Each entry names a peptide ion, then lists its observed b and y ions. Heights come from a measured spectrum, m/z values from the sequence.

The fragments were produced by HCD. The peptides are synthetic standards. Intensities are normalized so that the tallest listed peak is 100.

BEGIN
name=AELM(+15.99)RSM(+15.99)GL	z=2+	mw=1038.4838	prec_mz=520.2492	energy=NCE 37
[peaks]
132.1019[21] y1
189.1234[23] y2
201.0870[100] b2
314.1711[10] b3
336.1588[5] y3
352.6734[2] b6++
423.1908[3] y4
454.7019[3] b8++
579.2919[30] y5
617.3076[7] b5
704.3396[8] b6
726.3273[43] y6
839.4114[35] y7
851.3750[4] b7
908.3964[4] b8
968.4540[4] y8
END

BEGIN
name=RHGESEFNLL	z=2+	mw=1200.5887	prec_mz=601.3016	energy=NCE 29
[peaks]
132.1019[6] y1
245.1860[13] y2
284.1353[1] b5++
294.1673[5] b2
348.6566[10] b6++
422.1908[17] b7++
479.2123[100] b8++
480.2314[5] b4
535.7543[26] b9++
567.2634[4] b5
696.3060[29] b6
843.3744[29] b7
957.4173[78] b8
1070.5013[9] b9
END

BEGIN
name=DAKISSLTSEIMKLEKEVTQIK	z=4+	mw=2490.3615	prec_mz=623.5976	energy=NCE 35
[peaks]
147.1128[28] y1
187.0713[10] b2
258.1448[3] b5++
260.1969[18] y2
315.1663[9] b3
358.2029[2] b7++
388.2554[6] y3
408.7267[12] b8++
423.2582[7] y7++
428.2504[22] b4
487.2899[9] y12+++
487.7795[2] y8++
489.3031[22] y4
515.2824[9] b5
530.3041[2] y13+++
544.3215[8] y9++
559.3148[23] y14+++
588.3715[22] y5
592.3255[3] b16+++
592.9974[21] y15+++
602.3144[56] b6
608.3690[26] y10++
630.6921[3] y16+++
659.7028[3] y17+++
673.8892[57] y11++
688.7134[6] y18+++
715.3985[38] b7
717.4141[28] y6
726.4081[6] y19+++
730.4313[62] y12++
759.4158[5] b14++
769.1064[7] y20+++
794.9526[40] y13++
816.4462[8] b8
838.4686[100] y14++
845.5091[13] y7
888.9924[52] y15++
903.4782[3] b9
945.5344[3] y16++
974.5517[12] y8
989.0505[4] y17++
1032.5665[11] y18++
1087.6357[18] y9
1215.7307[4] y10
END

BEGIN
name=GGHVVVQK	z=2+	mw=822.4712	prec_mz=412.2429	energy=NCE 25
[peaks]
115.0502[3] b2
147.1128[63] y1
252.1091[60] b3
275.1714[13] y2
351.1775[36] b4
355.2214[100] y6++
374.2398[16] y3
383.7321[13] y7++
450.2459[49] b5
473.3082[40] y4
549.3143[46] b6
677.3729[21] b7
END

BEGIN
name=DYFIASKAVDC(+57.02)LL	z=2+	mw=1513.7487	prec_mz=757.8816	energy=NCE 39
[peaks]
132.1019[8] y1
245.1860[13] y2
279.0975[100] b2
405.2166[2] y3
426.1660[55] b3
539.2500[11] b4
610.2871[7] b5
697.3192[3] b6
818.4440[3] y7
825.4141[1] b7
896.4512[9] b8
905.4761[4] y8
976.5132[6] y9
995.5197[4] b9
1089.5973[1] y10
1110.5466[2] b10
END

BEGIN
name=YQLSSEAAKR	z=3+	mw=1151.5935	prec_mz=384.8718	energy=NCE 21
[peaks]
175.1190[2] y1
187.6292[1] y3++
223.1477[3] y4++
287.6690[1] y5++
292.1292[20] b2
303.2139[1] y2
331.1850[7] y6++
374.2510[3] y3
374.7010[27] y7++
405.2133[2] b3
431.2431[100] y8++
445.2881[5] y4
492.2453[1] b4
495.2724[15] y9++
574.3307[2] y5
579.2773[1] b5
661.3628[6] y6
708.3199[1] b6
748.3948[5] y7
861.4789[1] y8
END

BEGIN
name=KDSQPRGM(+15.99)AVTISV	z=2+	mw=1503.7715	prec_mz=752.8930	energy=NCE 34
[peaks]
118.0863[14] y1
205.1183[100] y2
244.1292[26] b2
318.2024[7] y3
331.1612[8] b3
419.2500[3] y4
458.7189[8] b8++
459.2198[10] b4
494.2375[29] b9++
543.7717[57] b10++
587.8161[4] y11++
594.2955[85] b11++
650.8375[18] b12++
694.3536[12] b13++
712.3737[9] b6
769.3951[2] b7
916.4305[6] b8
987.4677[13] b9
1046.5663[10] y10
1086.5360[23] b10
1187.5837[17] b11
1261.6569[3] y12
1300.6678[4] b12
1376.6838[3] y13
END